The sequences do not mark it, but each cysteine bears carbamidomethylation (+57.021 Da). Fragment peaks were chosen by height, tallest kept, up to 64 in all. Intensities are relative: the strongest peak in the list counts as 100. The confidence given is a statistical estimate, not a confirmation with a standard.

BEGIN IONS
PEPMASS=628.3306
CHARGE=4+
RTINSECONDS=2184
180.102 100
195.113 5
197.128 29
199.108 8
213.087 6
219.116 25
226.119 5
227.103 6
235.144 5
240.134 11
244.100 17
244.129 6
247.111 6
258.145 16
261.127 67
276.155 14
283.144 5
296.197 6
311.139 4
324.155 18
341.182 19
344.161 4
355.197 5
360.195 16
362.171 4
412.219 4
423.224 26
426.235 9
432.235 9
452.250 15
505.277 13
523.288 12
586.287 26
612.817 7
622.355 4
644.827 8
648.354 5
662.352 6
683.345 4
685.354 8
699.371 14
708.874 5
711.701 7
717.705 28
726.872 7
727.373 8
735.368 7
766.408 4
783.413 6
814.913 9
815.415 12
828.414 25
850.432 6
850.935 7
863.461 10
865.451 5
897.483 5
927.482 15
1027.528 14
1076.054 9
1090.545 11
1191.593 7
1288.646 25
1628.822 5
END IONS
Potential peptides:
#1 LM[Oxidation]VPPEKAPDKPTYVEIYFEK (99%)
PTMs: oxidation on M2
Theoretical neutral mass: 2509.2815 Da
Explained intensity: 72%
Bonds covered: 16 of 20
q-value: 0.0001
Organism: Acetivibrio thermocellus
Observed mass: 2509.293 Da
Stretches of unproven order: L1-M2, P5-E6, P9-D10, E20-K21
Ions assigned: 195.11 = internal PP, 197.13 = b2-64, 199.11 = internal PT, 213.09 = internal PD, 219.12 = internal M[Oxidation]V-28, 227.10 = internal PE, 244.13 = internal DK, 247.11 = internal M[Oxidation]V, 258.15 = y2-18, 261.13 = b2, 276.16 = y2, 283.14 = internal YF-28, 296.20 = b3-64, 311.14 = internal YF, 324.16 = internal PPE, 341.18 = y5-18^2, 344.16 = internal M[Oxidation]VP, 355.20 = internal PEK, 360.20 = b3, 362.17 = internal PTY, 412.22 = internal KAPD, 423.22 = y3, 426.24 = internal PEKA, 452.25 = internal PPEK, 523.29 = internal PPEKA, 586.29 = y4, 644.83 = y10^2, 683.35 = b6, 685.35 = y17^3, 699.37 = y5, 708.87 = y11^2, 717.71 = y18^3, 783.41 = b14-18^2, 814.91 = y13^2, 815.42 = y13^2+i, 828.41 = y6, 850.43 = y14^2, 850.94 = y14^2+i, 865.45 = b8-17, 927.48 = y7, 1027.53 = y17^2, 1076.05 = y18^2, 1090.55 = y8, 1191.59 = y9, 1288.65 = y10, 1628.82 = y13

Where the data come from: Sample conditions: organism: SEM1b microbial consortium (Ruminiclostridium thermocellum, Coprothermobacter proteolyticus, Methanothermobacter thermautotrophicus and others); material: cells from culture; medium: spruce cellulose medium; time: 23 h. Digestion of the proteins employed trypsin. The instrument was Q Exactive, and the fragmentation method was HCD.